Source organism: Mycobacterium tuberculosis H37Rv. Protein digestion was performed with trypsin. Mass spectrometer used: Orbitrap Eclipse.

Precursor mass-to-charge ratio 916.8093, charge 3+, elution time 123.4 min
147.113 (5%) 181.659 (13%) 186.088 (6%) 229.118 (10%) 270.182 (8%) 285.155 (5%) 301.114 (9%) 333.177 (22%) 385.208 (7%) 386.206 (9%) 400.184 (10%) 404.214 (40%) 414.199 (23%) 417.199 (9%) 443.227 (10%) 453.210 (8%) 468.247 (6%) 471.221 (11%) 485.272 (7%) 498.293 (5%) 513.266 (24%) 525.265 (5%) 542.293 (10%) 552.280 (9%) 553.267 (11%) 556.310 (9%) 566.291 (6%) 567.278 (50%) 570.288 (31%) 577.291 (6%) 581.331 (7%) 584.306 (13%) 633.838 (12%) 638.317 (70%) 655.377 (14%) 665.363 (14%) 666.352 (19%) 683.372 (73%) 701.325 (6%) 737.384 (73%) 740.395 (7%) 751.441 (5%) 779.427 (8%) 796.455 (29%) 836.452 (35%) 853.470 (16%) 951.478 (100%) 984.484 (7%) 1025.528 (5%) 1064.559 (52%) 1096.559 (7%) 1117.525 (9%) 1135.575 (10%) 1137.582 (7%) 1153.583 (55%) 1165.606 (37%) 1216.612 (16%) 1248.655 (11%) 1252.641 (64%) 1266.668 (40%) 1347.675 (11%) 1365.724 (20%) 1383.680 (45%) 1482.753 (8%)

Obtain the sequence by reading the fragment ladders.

Given a precursor m/z of 916.8093 and a charge of 3+, the neutral mass equals 2747.406 Da.

y-ion ladder, read starting at the C-terminus, from H2O plus a proton (19.018):
y1 147.113: +128.095 = K
y? 333.177: +186.064 = possibly W, or A + D, or E + G
y? 404.214: +71.037 = A
y? 567.278: +163.064 = Y
y? 638.317: +71.039 = A
y? 737.384: +99.067 = V
y? 836.452: +99.068 = V
y? 951.478: +115.026 = D
y? 1064.559: +113.081 = L/I
y? 1165.606: +101.047 = T
y? 1252.641: +87.035 = S
y? 1383.680: +131.039 = M
y? 1482.753: +99.073 = V
Final y -> MH+: 1265.66 = a stretch that the mass alone does not identify

Reading the b ions from the N-terminus, with a proton (1.007) as the start:
b2 229.118: +228.111 = possibly D + L/I, or E + V, or M + P
b4 414.199: +185.081 = possibly A + N, or G + Q
b5 513.266: +99.067 = V
b6 570.288: +57.022 = G
b7 683.372: +113.084 = L/I
b8 796.455: +113.083 = L/I
b9 853.470: +57.015 = G
b11 1025.528: +172.058 = possibly D + G
b12 1096.559: +71.031 = A
b13 1153.583: +57.024 = G
b14 1266.668: +113.085 = L/I
b15 1365.724: +99.056 = V

Partial sequence: <228.111><185.081>VGLLG<172.058>AGLVMSTLDVVAYA<186.064>K. Leu and Ile weigh the same, so both are written L.

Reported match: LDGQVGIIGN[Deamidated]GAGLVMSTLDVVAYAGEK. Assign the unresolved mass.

LD weighs 228.111, for the gap of 228.111.
GQ weighs 185.080, for the gap of 185.081.
N[Deamidated]G weighs 172.048, for the gap of 172.058.
GE weighs 186.064, for the gap of 186.064.
Its calculated mass is 2747.405 Da, and the precursor gives 2747.406.

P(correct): 95%
Fragment assignments:
147.113 y1
186.088 int(GQ)
229.118 b2
270.182 int(VGI)
285.155 int(GQV)
301.114 int(DGQ)
333.177 y3
385.208 int(DVVA)
386.206 y4-H2O
400.184 int(DGQV)
404.214 y4
414.199 b4
417.199 int(STLD)
485.272 a5
513.266 b5
542.293 a6
552.280 b6-H2O
553.267 b6-NH3
567.278 y5
570.288 b6
638.317 y6
655.377 a7
665.363 b7-H2O
666.352 b7-NH3
683.372 b7
737.384 y7
779.427 b8-NH3
796.455 b8
836.452 y8
853.470 b9
951.478 y9
1025.528 b11
1064.559 y10
1096.559 b12
1135.575 b13-H2O
1153.583 b13
1165.606 y11
1248.655 b14-H2O
1252.641 y12
1266.668 b14
1365.724 b15
1383.680 y13
1482.753 y14